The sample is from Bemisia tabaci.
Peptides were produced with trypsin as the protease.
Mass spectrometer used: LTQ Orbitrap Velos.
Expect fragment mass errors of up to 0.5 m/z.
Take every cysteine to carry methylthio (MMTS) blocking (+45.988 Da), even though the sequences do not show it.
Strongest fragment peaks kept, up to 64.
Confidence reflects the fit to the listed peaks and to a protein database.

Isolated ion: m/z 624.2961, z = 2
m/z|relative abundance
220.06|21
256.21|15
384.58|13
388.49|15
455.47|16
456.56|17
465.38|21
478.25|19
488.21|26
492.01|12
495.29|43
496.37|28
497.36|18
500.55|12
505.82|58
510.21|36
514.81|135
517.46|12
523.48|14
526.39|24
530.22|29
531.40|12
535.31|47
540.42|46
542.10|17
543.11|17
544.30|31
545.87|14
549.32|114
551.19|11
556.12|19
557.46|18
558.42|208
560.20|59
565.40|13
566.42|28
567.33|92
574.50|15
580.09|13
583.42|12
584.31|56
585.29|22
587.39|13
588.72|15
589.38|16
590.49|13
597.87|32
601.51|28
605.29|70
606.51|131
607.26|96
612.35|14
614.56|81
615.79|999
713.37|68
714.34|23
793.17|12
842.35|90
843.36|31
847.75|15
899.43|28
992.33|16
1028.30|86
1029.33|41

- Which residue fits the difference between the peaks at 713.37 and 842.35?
  The residue matching the gap of 128.98 is glutamate (E), residue mass 129.04.

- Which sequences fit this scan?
  VRKAEEEGESN - 99%

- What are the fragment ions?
  m/z 220.06: y2
m/z 514.81: b9++
m/z 535.31: y5
m/z 549.32: b10-H2O++
m/z 558.42: b10++
m/z 567.33: b5-NH3
m/z 584.31: b5
m/z 585.29: b5 13C
m/z 713.37: b6
m/z 714.34: b6 13C
m/z 842.35: b7
m/z 843.36: b7 13C
m/z 899.43: b8
m/z 1028.30: b9
m/z 1029.33: b9 13C

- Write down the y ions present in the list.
  y2 and y5.

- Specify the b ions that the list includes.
  b5, b6, b7, b8, b9 and b10.

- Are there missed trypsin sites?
  2 missed: after R2 and K3.

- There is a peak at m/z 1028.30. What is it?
  For m/z 1028.30, the assignment is b9: the first 9 residues (VRKAEEEGE), charge 1+.